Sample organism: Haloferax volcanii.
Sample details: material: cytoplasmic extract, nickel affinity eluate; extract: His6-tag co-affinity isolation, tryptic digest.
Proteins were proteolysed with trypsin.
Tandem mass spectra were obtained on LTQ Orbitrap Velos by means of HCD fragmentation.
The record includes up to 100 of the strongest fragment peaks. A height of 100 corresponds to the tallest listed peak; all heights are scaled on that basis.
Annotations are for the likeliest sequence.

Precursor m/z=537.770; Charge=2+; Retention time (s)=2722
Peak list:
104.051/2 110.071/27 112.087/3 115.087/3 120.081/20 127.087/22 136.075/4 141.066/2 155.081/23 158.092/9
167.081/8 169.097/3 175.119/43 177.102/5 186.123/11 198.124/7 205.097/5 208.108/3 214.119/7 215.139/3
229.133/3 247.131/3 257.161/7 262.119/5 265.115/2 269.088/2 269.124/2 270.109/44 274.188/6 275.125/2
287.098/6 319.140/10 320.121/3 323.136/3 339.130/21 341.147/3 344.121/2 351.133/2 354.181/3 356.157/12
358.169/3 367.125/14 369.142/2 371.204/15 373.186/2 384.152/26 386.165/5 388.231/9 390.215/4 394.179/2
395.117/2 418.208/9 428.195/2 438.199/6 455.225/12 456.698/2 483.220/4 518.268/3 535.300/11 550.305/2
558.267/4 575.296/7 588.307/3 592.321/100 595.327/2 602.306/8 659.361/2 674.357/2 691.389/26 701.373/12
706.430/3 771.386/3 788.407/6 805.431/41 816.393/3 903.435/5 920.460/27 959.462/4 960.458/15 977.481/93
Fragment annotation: y_1 at 175.119, y_2 at 274.188, y_3 at 388.231, y_4 at 535.300, y_5 at 592.321, y_6 at 691.389, y_7 at 805.431, y_8 at 920.460, y_9 at 977.481, b_2 at 155.081, b_3 at 270.109, b_4 at 384.152, b_5 at 483.220, y_1-NH3 at 158.092, y_2-NH3 at 257.161, y_3-NH3 at 371.204, y_4-NH3 at 518.268, y_5-NH3 at 575.296, y_6-NH3 at 674.357, y_7-NH3 at 788.407, y_8-NH3 at 903.435, y_9-H2O at 959.462, y_9-NH3 at 960.458, b_4-NH3 at 367.125, a_2 at 127.087, a_4 at 356.157, a_5 at 455.225, internal GF-CO at 177.102, internal NV-CO at 186.123, internal GF at 205.097, internal NV at 214.119, internal FN at 262.119, internal GDN at 287.098, internal GFN at 319.140, internal GDNV at 386.165, internal NVGF at 418.208, Imm-R-NH3 at 112.087, Imm-F at 120.081
Best match: PGDNVGFNVR
Posterior probability: 99%
PTMs: none | Formula: C46H71N15O15 | Calculated mass: 1073.5254 Da | Matched intensity: 79% | Residues the ladder does not order: none